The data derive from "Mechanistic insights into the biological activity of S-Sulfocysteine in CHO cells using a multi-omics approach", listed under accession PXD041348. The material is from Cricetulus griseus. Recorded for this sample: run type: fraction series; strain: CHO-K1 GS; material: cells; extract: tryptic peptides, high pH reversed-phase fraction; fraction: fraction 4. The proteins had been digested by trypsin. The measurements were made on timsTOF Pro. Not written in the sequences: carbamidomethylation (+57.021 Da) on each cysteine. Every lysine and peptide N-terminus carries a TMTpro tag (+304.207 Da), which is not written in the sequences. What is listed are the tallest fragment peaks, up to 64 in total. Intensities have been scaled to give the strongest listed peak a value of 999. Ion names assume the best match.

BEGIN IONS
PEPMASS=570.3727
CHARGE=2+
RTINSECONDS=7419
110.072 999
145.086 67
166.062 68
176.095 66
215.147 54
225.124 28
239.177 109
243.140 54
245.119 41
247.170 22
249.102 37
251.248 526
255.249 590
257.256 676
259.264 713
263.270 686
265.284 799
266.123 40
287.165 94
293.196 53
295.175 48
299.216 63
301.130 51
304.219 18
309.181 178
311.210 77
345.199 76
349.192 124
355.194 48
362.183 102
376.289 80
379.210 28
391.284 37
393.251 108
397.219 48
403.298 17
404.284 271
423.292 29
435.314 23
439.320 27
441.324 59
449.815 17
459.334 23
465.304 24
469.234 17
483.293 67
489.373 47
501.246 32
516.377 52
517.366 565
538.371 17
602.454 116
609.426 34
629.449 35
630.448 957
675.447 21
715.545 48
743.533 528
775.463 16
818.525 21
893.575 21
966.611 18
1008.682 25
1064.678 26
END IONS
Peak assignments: 397.22 y3 +HQL, 404.28 b1 +V, 517.37 b2 +L, 630.45 b3 +L, 743.53 b4 +L, 379.21 y3-H2O, 376.29 a1, 489.37 a2, 602.45 a3, 110.07 immonium H
Top hit: VLLLHQL (very low, 35%) or VILIHQI (very low, 35%) or other (very low, 30%)
The I/L forms fit the peaks equally well.